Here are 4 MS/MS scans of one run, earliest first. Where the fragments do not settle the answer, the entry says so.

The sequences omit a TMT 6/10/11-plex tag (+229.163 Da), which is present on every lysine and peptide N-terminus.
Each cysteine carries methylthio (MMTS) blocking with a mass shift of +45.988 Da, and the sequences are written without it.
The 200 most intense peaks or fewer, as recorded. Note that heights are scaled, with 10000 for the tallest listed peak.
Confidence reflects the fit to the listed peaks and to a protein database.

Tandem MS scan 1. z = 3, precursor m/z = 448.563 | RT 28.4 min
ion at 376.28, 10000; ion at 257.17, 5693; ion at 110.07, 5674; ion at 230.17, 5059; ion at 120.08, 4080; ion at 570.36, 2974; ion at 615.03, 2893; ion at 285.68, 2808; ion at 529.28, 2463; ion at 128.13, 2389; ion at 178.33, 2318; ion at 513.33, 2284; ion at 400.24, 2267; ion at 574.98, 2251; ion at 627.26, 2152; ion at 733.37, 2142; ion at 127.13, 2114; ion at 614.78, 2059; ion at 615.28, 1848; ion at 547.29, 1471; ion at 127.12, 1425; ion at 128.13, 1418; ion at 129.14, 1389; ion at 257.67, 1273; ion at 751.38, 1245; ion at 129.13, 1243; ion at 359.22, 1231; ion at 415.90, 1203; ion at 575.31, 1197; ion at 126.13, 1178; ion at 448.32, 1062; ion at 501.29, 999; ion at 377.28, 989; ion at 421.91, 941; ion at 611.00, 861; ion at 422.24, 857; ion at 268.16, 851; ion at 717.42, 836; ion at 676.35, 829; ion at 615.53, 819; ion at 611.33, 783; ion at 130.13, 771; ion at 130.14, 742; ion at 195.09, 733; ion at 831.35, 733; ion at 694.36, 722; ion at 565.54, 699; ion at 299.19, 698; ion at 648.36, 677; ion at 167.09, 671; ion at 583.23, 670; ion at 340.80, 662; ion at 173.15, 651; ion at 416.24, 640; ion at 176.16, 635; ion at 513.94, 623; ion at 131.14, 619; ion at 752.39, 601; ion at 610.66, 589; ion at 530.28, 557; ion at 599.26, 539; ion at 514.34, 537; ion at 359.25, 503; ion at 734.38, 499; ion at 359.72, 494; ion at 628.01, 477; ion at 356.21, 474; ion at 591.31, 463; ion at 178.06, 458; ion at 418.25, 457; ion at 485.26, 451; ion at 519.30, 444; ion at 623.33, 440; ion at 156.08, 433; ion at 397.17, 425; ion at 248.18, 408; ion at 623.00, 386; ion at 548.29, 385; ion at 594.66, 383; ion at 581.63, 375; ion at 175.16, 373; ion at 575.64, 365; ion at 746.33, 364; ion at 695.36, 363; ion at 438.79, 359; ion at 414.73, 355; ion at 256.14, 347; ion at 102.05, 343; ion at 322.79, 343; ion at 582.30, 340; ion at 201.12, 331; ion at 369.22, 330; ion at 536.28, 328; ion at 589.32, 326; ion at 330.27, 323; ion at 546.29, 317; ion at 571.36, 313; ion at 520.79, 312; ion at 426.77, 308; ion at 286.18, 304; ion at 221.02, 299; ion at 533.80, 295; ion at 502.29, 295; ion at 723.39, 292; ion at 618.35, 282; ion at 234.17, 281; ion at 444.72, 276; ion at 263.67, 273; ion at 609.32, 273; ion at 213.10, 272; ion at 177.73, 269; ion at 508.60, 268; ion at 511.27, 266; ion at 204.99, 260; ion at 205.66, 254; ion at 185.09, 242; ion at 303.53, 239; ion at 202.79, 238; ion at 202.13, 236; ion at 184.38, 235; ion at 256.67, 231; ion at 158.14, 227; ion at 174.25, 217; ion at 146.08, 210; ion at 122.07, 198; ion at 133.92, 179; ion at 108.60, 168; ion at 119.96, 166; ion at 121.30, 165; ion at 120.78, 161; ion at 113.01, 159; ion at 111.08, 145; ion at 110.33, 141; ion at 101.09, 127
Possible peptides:
  S[+79.9663]TEFGHK (prob. 98%)
Peaks accounted for: y1 (376.28); y2^2 (257.17); immonium H (110.07); intact tag (230.17); immonium F (120.08); y3 (570.36); y3^2 (285.68); b3-H3PO4 (529.28); tag reporter (128.13); y2 (513.33); b2-H3PO4 (400.24); b3 (627.26); b5-H3PO4 (733.37); tag reporter (127.13); tag reporter (127.12); tag reporter (128.13); tag reporter (129.14); y2^2 isotope (257.67); tag reporter (129.13); y4^2 (359.22); prec-H3PO4^3 (415.90); tag reporter (126.13); y1 isotope (377.28); y4 (717.42); b4-H3PO4 (676.35); tag reporter (130.13); tag reporter (130.14); GH internal (195.09); b5 (831.35); GH-CO internal (167.09); prec-H3PO4^3 isotope (416.24); tag reporter (131.14); b3-H3PO4 isotope (530.28); a3 (599.26); y2 isotope (514.34); y1-NH3 (359.25); b5-H3PO4 isotope (734.38); y4^2 isotope (359.72); b1 (397.17); y5-H2O^2 (414.73); immonium E (102.05); y3 isotope (571.36); y3^2 isotope (286.18)

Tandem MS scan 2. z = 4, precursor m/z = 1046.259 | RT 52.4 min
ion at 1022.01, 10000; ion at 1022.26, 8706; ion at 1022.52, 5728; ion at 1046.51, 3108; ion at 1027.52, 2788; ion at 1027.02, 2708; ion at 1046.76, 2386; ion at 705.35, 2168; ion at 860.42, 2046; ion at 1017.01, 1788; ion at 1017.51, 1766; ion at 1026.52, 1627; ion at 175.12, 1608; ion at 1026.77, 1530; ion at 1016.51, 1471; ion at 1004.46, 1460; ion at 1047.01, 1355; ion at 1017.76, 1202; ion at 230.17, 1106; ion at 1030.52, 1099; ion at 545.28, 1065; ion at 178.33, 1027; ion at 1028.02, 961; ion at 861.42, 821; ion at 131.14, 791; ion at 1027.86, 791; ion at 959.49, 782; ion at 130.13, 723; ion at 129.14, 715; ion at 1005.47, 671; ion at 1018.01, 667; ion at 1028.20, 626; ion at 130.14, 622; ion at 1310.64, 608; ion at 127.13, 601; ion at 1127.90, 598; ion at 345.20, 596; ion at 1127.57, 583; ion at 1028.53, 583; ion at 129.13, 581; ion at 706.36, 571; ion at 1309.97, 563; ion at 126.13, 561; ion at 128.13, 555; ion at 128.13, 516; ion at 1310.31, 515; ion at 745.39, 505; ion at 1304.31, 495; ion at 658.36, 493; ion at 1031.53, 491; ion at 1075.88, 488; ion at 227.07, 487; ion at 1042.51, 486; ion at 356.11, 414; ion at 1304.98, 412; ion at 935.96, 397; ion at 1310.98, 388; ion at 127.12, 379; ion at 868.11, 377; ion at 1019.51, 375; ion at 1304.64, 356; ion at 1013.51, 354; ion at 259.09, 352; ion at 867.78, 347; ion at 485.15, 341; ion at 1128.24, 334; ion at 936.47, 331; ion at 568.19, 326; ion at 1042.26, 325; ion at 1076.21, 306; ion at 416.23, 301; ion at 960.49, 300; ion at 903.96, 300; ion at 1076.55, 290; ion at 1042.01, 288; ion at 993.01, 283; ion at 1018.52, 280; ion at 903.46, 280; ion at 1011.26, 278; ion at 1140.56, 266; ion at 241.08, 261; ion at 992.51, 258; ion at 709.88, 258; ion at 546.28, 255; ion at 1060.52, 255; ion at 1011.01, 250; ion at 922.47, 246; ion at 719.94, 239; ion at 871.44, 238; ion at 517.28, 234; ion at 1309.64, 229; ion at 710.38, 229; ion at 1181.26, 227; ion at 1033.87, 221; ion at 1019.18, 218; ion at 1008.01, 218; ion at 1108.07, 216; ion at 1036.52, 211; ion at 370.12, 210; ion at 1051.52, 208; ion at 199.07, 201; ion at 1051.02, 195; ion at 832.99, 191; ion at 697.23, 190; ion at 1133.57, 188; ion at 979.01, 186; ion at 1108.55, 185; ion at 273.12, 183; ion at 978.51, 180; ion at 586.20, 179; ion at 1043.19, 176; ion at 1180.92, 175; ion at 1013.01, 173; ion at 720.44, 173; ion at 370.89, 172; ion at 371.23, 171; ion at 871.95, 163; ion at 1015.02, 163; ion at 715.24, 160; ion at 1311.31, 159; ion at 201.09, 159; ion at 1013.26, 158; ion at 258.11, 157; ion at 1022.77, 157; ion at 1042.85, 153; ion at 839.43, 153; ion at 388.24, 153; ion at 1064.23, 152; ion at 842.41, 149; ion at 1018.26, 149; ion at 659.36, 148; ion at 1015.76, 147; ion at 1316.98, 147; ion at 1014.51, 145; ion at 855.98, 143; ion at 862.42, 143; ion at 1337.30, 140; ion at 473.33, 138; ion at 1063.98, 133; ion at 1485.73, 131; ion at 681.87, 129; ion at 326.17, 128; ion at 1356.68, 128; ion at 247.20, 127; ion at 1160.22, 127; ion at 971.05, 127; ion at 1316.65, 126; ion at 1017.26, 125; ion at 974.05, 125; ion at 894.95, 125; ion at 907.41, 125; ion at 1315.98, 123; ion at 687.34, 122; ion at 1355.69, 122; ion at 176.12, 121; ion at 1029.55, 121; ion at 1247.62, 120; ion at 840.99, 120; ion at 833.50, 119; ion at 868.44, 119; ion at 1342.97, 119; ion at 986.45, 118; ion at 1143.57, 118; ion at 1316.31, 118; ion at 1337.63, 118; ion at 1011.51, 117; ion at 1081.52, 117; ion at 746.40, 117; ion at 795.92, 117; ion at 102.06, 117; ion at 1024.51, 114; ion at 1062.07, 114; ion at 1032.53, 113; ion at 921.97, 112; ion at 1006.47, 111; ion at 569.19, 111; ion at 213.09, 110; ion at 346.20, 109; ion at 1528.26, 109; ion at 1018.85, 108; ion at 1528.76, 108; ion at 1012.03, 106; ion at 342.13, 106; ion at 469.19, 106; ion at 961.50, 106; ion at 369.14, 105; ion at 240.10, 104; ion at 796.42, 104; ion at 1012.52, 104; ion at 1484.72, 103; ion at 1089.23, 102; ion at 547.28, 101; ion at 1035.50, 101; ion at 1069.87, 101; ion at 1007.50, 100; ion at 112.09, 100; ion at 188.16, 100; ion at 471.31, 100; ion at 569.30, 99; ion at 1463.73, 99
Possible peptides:
  N[+0.9840]AEIS[+79.9663]DVAPVEETRELSPEQSTAGKPSDGSSALDR (prob. 90%)
Peaks accounted for: b17-H3PO4^2 isotope (1027.52); b17-H3PO4^2 (1027.02); y7 (705.35); y18^2 isotope (1017.01); y18^2 2nd isotope (1017.51); y1 (175.12); y18^2 (1016.51); y10 (1004.46); intact tag (230.17); b3 (545.28); b17-H3PO4^2 2nd isotope (1028.02); tag reporter (131.14); tag reporter (130.13); tag reporter (129.14); y10 isotope (1005.47); y18^2 3rd isotope (1018.01); tag reporter (130.14); tag reporter (127.13); b1 (345.20); b17-H3PO4^2 3rd isotope (1028.53); tag reporter (129.13); y7 isotope (706.36); tag reporter (126.13); tag reporter (128.13); tag reporter (128.13); y13^2 (745.39); b4 (658.36); prec-NH3^4 2nd isotope (1042.51); tag reporter (127.12); prec-NH3^4 isotope (1042.26); b2 (416.23); y16^2 isotope (903.96); prec-NH3^4 (1042.01); y16^2 (903.46); y12^2 (709.88); b3 isotope (546.28); a3 (517.28); y12^2 isotope (710.38); y18-H2O^2 isotope (1008.01); y20-NH3^2 (1108.07); y19-H2O^2 isotope (1051.52); y19-H2O^2 (1051.02); y2-NH3 (273.12); y15^2 (839.43); a2 (388.24); b6-H3PO4 (842.41); b4 isotope (659.36); PVE internal (326.17); y16-NH3^2 (894.95); y9 (907.41); y7-H2O (687.34); y1 isotope (176.12); b21-H3PO4^2 (1247.62); y10-H2O (986.45); y14^2 (795.92); immonium E (102.06); y10 2nd isotope (1006.47); b1 isotope (346.20); y27-NH3^2 (1528.26); y27-NH3^2 isotope (1528.76); y14^2 isotope (796.42); b3 2nd isotope (547.28); y18-H2O^2 (1007.50); immonium R-NH3 (112.09)

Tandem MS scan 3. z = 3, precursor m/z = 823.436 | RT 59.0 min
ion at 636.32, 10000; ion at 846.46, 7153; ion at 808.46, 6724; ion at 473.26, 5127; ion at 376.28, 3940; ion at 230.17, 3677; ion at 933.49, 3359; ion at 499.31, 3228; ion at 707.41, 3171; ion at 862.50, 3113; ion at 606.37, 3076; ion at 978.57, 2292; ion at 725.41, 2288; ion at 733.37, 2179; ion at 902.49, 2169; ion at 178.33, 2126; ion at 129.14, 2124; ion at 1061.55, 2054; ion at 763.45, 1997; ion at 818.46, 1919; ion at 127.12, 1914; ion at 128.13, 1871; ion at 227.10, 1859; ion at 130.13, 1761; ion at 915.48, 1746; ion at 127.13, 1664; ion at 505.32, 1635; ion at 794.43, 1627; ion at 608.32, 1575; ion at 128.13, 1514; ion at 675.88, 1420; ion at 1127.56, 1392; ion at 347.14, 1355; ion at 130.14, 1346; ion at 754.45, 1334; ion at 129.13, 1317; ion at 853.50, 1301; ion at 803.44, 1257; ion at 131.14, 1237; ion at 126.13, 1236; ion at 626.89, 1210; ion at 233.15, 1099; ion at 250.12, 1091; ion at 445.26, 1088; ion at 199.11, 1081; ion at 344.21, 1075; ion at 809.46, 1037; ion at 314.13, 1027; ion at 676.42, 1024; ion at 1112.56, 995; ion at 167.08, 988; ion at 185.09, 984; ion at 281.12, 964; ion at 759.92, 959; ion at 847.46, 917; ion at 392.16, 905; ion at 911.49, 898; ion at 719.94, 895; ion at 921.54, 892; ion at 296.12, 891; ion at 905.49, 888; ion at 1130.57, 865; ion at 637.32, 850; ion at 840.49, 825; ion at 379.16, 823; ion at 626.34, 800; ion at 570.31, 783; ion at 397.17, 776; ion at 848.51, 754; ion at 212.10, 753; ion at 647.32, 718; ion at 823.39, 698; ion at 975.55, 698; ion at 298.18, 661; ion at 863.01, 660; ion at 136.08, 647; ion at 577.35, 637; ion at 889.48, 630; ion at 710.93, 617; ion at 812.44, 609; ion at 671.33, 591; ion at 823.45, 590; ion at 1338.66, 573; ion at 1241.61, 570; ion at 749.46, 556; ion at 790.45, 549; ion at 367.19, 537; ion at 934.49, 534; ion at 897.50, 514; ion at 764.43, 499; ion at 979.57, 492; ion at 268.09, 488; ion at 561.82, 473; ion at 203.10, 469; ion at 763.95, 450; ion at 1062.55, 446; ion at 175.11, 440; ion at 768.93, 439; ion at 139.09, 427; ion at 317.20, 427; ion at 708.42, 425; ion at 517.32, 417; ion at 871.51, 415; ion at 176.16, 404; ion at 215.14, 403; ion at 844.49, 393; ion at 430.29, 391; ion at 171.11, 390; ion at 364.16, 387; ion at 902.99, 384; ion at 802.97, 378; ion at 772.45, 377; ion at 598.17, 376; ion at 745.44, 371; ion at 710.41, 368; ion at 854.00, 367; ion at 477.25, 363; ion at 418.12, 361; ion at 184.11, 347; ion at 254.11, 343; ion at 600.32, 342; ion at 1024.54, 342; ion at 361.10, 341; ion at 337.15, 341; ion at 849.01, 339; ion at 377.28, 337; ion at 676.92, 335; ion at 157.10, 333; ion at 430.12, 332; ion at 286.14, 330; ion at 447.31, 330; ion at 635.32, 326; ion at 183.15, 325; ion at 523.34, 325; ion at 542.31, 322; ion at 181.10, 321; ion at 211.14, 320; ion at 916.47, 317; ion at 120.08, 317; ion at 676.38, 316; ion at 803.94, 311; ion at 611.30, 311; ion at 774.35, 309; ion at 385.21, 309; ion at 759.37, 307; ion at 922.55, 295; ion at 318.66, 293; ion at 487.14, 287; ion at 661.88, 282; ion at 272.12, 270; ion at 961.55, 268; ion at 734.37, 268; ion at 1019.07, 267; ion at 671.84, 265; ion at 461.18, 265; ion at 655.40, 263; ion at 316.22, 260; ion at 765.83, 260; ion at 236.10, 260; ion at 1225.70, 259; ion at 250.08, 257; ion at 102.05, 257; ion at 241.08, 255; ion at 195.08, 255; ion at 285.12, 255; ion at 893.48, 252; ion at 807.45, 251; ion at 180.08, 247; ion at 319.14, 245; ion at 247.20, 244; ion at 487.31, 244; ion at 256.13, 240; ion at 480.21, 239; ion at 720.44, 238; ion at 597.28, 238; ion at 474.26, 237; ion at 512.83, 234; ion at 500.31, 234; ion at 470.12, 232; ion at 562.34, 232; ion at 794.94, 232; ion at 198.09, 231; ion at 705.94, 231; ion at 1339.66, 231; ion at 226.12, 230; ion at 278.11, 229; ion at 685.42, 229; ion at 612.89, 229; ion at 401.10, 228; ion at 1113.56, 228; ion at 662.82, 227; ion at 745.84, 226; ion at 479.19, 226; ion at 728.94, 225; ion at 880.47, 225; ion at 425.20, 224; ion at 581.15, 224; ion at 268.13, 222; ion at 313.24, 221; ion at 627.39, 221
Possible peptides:
  SLS[+79.9663]PAKEVVSSPTPESTTL (prob. 99%)
Peaks accounted for: intact tag (230.17); b3-H3PO4 (499.31); b13-H3PO4^2 (862.50); b9^2 (725.41); b13-H2O^2 (902.49); tag reporter (129.14); b11-H3PO4^2 (763.45); tag reporter (127.12); tag reporter (128.13); tag reporter (130.13); tag reporter (127.13); tag reporter (128.13); b8^2 (675.88); tag reporter (130.14); tag reporter (129.13); b11-H2O^2 (803.44); tag reporter (131.14); tag reporter (126.13); b8-H3PO4^2 (626.89); y2 (233.15); PES internal (314.13); b9-H3PO4^2 (676.42); b10-H2O^2 (759.92); b13^2 (911.49); b10-H3PO4^2 (719.94); PES-H2O internal (296.12); b7^2 (626.34); y6 (647.32); b15-H3PO4^2 (975.55); b13-H3PO4^2 isotope (863.01); b7-H3PO4^2 (577.35); b11^2 (812.44); b6^2 (561.82); b11-H3PO4^2 isotope (763.95); b10^2 (768.93); b1 (317.20); y2-H2O (215.14); b2 (430.29); b13-H2O^2 isotope (902.99); SSP-H2O internal (254.11); b15^2 (1024.54); b9-H3PO4^2 isotope (676.92); SPT internal (286.14); b8^2 isotope (676.38); b11-H2O^2 isotope (803.94); SSP internal (272.12); b16-H3PO4^2 (1019.07); PAKE internal (655.40); immonium E (102.05); b10-H3PO4^2 isotope (720.44); b3 (597.28); b6-H3PO4^2 (512.83); b3-H3PO4 isotope (500.31); PTPE internal (425.20); SPT-H2O internal (268.13); b8-H3PO4^2 isotope (627.39)

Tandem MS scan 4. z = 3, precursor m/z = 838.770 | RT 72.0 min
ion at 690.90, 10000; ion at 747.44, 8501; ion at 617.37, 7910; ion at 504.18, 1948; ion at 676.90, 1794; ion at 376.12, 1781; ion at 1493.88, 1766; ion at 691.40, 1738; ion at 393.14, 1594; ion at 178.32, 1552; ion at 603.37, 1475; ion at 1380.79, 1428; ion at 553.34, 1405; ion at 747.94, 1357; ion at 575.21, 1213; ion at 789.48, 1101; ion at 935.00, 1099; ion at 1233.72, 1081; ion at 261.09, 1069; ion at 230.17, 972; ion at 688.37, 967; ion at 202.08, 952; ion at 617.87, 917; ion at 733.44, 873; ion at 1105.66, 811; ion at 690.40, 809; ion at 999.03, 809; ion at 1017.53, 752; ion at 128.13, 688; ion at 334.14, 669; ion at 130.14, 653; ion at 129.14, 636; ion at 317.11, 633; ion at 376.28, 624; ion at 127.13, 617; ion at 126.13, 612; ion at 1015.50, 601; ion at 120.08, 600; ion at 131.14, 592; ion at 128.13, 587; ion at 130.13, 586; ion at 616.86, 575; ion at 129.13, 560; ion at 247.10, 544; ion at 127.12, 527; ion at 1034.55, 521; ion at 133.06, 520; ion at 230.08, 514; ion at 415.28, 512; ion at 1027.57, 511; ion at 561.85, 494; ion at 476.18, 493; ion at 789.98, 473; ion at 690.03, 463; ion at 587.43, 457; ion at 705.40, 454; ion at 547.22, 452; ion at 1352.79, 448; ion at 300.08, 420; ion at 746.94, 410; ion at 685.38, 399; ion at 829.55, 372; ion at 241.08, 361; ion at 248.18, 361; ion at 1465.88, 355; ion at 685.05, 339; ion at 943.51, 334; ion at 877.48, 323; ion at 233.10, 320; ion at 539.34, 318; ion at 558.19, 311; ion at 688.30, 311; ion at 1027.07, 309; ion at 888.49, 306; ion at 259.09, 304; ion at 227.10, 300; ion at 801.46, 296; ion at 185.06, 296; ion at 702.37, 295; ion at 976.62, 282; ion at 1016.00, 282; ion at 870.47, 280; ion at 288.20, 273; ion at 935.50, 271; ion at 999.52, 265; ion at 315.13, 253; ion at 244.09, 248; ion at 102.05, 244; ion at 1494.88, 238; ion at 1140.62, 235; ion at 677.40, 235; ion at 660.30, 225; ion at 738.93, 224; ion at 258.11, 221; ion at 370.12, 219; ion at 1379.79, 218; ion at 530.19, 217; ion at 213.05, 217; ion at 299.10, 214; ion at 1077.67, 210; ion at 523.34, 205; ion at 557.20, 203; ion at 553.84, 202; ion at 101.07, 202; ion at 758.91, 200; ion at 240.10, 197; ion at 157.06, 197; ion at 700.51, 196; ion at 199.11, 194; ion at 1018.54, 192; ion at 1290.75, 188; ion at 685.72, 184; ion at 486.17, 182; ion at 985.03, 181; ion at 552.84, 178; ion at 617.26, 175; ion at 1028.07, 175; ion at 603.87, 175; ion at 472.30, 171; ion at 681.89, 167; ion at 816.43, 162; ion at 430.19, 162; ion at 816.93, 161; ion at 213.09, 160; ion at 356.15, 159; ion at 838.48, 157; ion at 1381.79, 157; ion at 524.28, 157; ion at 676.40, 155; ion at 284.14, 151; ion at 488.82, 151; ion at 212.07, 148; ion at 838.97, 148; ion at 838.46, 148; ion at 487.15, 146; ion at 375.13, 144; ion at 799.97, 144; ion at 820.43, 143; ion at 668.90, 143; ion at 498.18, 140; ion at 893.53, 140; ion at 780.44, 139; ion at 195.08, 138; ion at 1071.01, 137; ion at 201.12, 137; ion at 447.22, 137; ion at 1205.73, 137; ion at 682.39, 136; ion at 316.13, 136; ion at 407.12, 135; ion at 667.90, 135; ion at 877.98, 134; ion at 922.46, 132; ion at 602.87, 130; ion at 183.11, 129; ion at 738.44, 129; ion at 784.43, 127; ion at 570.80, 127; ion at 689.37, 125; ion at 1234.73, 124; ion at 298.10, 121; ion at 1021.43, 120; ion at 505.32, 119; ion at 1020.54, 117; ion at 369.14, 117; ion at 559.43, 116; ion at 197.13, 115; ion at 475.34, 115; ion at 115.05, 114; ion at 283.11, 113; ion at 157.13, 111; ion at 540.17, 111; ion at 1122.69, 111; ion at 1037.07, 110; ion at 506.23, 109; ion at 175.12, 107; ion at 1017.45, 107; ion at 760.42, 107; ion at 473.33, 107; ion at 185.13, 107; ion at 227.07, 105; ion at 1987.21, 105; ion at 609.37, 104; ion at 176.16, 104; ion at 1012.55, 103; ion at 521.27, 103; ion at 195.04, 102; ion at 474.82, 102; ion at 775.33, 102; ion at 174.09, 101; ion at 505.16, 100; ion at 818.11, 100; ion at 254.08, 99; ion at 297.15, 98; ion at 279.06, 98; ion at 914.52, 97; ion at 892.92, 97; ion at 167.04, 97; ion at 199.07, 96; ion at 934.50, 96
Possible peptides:
  KIEFEQFLPM[+15.9949]MQAISNN (prob. 55%)
  KIEFEQFLPMM[+15.9949]QAISNN (prob. 40%)
Peaks accounted for for the leading candidate: b7^2 (690.90); b8^2 (747.44); b6^2 (617.37); b8 (1493.88); b7^2 isotope (691.40); b7 (1380.79); b5^2 (553.34); b8^2 isotope (747.94); b6 (1233.72); intact tag (230.17); SN internal (202.08); b6^2 isotope (617.87); b5 (1105.66); tag reporter (128.13); y3 (334.14); tag reporter (130.14); tag reporter (129.14); y3-NH3 (317.11); tag reporter (127.13); tag reporter (126.13); immonium F (120.08); tag reporter (131.14); tag reporter (128.13); tag reporter (130.13); tag reporter (129.13); y2 (247.10); tag reporter (127.12); b13^2 (1034.55); y1 (133.06); y2-NH3 (230.08); b3^2 (415.28); b1 (587.43); a7 (1352.79); b3 (829.55); a8 (1465.88); b4 (976.62); immonium E (102.05); b8 isotope (1494.88); b8-NH3^2 (738.93); EQ internal (258.11); a5 (1077.67); b5^2 isotope (553.84); immonium Q (101.07); EQ-H2O internal (240.10); b2 (700.51); b7-H2O^2 (681.89); y4-NH3 (430.19); b7 isotope (1381.79); b4^2 (488.82); IS internal (201.12); y4 (447.22); a6 (1205.73); y3-H2O (316.13); IS-H2O internal (183.11); b8-H2O^2 (738.44); b6 isotope (1234.73); a1 (559.43); y1-H2O (115.05); AI-CO internal (157.13); AI internal (185.13); SN-CO internal (174.09)

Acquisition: The sample was obtained from Mus musculus. Sample conditions: strain: C57BL/6J; material: quadriceps muscle; extract: TiO2 phosphopeptide enrichment (acetyl-lysine flow-through); sex: male; mixed groups: young, aged, aged + Corylin, pooled reference. Digestion protease: trypsin. Instrument of acquisition: Orbitrap Fusion Lumos.